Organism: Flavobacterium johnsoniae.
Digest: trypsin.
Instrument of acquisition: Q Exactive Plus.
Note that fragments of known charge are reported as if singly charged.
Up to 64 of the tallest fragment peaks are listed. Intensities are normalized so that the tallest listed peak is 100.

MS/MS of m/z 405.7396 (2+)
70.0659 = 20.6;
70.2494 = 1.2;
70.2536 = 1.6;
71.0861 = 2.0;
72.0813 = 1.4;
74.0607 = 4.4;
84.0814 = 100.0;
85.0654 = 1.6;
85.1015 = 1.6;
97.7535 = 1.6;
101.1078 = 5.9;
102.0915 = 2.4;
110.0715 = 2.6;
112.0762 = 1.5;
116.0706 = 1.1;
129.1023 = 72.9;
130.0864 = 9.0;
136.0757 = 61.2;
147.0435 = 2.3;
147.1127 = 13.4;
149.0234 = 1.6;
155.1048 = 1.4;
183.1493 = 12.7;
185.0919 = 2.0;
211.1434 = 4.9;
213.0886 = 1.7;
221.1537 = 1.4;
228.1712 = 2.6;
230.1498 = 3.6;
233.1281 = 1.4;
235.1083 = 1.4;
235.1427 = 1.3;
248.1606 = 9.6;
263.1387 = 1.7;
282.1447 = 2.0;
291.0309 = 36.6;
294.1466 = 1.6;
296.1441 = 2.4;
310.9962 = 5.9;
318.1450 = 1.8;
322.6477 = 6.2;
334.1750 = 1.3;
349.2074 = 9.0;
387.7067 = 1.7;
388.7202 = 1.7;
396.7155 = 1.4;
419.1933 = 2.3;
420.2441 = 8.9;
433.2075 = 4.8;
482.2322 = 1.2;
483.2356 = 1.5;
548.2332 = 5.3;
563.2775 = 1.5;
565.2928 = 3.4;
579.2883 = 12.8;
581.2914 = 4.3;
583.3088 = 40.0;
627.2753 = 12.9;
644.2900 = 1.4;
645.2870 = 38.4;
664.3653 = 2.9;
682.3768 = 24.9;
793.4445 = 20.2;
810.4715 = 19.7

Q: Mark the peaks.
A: 147.1127 y1+, 248.1606 y2+, 349.2074 y3+, 420.2441 y4+, 583.3088 y5+, 682.3768 y6+, 228.1712 b2+, 664.3653 b6+, 129.1023 y1-H2O+, 130.0864 y1-NH3+, 230.1498 y2-H2O+, 565.2928 y5-H2O+, 211.1434 b2-NH3+, 101.1078 a1+, 810.4715 p+, 334.1750 internal VYA, 72.0813 immonium V, 74.0607 immonium T, 84.0814 immonium K-NH3, 136.0757 immonium Y

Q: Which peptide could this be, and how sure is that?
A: KVYATTK (99%)

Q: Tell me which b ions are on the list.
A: b2 and b6.

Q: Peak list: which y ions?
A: y1, y2, y3, y4, y5 and y6.